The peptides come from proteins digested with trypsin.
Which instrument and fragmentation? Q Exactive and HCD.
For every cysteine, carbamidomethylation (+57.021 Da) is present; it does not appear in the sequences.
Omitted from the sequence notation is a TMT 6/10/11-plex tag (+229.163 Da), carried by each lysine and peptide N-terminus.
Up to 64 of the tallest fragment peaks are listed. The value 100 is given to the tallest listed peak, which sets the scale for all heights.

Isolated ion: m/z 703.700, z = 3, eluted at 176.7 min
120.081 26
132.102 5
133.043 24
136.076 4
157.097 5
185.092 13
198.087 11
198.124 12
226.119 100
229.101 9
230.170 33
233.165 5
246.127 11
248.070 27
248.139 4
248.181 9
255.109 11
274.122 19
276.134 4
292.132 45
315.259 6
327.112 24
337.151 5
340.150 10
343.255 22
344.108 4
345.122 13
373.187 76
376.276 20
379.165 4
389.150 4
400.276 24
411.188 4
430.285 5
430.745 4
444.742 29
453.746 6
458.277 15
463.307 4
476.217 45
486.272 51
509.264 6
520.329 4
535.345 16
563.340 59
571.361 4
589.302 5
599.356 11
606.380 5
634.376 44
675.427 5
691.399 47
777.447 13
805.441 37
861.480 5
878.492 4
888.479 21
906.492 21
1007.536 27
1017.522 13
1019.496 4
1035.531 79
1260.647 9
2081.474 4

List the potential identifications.
1. LGYAGNTEPQFIIPSCI	99%

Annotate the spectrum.
120.081 imm(F), 132.102 y1, 133.043 imm(C(cam)), 136.076 imm(Y), 157.097 int(PS-CO), 185.092 int(PS), 198.124 int(PQ-CO), 226.119 int(PQ), 230.170 cleaved tag, 248.070 int(SC), 248.139 int(QF-CO), 274.122 y2-H2O, 276.134 int(QF), 292.132 y2, 315.259 a1, 327.112 int(PSC-H2O), 343.255 b1, 345.122 int(PSC), 373.187 int(PQF), 379.165 y3, 400.276 b2, 476.217 y4, 486.272 int(PQFI), 535.345 a3, 563.340 b3, 589.302 y5, 599.356 int(PQFII), 606.380 a4, 634.376 b4, 691.399 b5, 777.447 a6, 805.441 b6, 878.492 a7, 888.479 b7-H2O, 906.492 b7, 1007.536 a8, 1017.522 b8-H2O, 1035.531 b8, 1260.647 b10